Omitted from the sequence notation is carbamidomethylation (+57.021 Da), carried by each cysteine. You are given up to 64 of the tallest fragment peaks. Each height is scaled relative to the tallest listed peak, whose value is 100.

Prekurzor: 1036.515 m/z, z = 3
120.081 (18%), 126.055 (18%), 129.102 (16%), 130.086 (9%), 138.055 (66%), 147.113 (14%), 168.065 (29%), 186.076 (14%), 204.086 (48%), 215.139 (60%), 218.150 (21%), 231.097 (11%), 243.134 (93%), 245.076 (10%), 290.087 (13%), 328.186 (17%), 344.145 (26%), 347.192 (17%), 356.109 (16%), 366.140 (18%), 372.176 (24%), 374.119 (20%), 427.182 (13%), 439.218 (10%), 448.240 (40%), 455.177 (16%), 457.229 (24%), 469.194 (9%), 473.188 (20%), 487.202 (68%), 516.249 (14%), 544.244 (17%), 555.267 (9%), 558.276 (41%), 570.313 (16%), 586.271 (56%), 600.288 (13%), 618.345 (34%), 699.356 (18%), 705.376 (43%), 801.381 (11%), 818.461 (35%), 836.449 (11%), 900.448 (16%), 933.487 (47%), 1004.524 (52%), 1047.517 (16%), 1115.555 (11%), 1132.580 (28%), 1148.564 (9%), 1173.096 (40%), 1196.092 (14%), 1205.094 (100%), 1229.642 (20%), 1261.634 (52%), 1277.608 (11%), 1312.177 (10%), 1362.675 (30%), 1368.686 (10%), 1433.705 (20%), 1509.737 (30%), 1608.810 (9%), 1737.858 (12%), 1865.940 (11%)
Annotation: y(1) +K 147.113; y(2) +A 218.150; y(3) +E 347.192; y(4) +T 448.240; y(6) +GI 618.345; y(7) +S 705.376; y(8) +L 818.461; y(9) +D 933.487; y(10) +A 1004.524; y(11) +Q 1132.580; y(12) +E 1261.634; y(13) +T 1362.675; y(14) +F 1509.737; y(15) +V 1608.810; y(16) +E 1737.858; y(17) +K 1865.940; y(22)(2+) 1205.094; y(25)(2+) +DVL 1368.686; b(2) +LE 243.134; b(3) +E 372.176; b(4) +D 487.202; b(5) +V 586.271; b(6) +L 699.356; y(1)-H2O 129.102; y(1)-NH3 130.086; y(11)-NH3 1115.555; y(11)-NH3(2+) 558.276; y(22)-CH4SO(2+) 1173.096; y(22)-H2O(2+) 1196.092; b(4)-H2O 469.194; a(2) 215.139; internal-TE 231.097; internal-ED 245.076; internal-DVL 328.186; internal-EDV 344.145; internal-EED-H2O 356.109; internal-EED 374.119; internal-EDVL 457.229; internal-EEDV 473.188; internal-PEM(ox)GI 544.244; Imm-F 120.081
Call: LEEDVLPEM(ox)GIKEVFTEQADLSGITEAK
Est. probability: 99%
Backbone bonds with an ion: 21 of 27 | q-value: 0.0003 | Taxon: Mus musculus

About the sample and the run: The sample was obtained from Mus musculus. The sample: material: blood plasma. Digestion was done with trypsin. Acquired with HCD fragmentation.